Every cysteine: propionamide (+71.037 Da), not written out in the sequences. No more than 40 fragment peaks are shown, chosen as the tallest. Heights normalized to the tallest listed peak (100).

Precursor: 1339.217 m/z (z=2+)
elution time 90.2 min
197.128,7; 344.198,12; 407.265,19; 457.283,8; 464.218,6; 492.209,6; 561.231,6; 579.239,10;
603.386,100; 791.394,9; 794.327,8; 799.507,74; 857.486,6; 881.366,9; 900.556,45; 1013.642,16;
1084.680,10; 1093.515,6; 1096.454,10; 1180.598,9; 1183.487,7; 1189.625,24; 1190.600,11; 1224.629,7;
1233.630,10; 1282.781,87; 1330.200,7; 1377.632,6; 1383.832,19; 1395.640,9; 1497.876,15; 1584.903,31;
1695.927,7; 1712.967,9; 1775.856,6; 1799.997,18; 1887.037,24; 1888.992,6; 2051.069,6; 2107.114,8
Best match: VISPSSGYSSQSNTPTALTPVPVFLK, 99%
Modified residues: none | Calculated monoisotopic mass: 2676.4010 Da | Bonds covered: 15 of 25 | Source protein: NHS-like protein 1 (NHSL1, Q5SYE7) | Residues: 849-874 | Taxon: Homo sapiens | Measured neutral mass: 2676.419 Da | Order not fixed by the main ion series: V1-S3, P4-S6, G7-Y8, P15-T16, P20-V21, P22-V23, F24-K26
Ion assignments: {"603.386": "y5", "1282.781": "y12", "799.507": "y7", "900.556": "y8", "1584.903": "y15", "1887.037": "y18", "1189.625": "y23++", "1383.832": "y13", "407.265": "y3", "1799.997": "y17", "1013.642": "y9", "1497.876": "y14", "344.198": "int PVF", "579.239": "int PSSGYS", "1084.680": "y10", "1395.640": "b14", "1712.967": "y16", "1180.598": "y23-H2O++", "791.394": "b8", "2107.114": "y20", "457.283": "int PVFL", "197.128": "int PV", "1224.629": "y24-NH3++", "1695.927": "y16-NH3", "1330.200": "p-H2O++", "1093.515": "b11", "1377.632": "b14-H2O", "492.209": "int PSSGY"}

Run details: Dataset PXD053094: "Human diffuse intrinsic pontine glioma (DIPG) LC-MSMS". organism=Homo sapiens. Recorded for this sample: material: anti-Flag immunoprecipitate from whole-cell lysate; extract: Flag affinity pull-down, SDS-PAGE gel bands. Peptides were produced with trypsin as the protease. Instrument and fragmentation method: Q Exactive HF, HCD.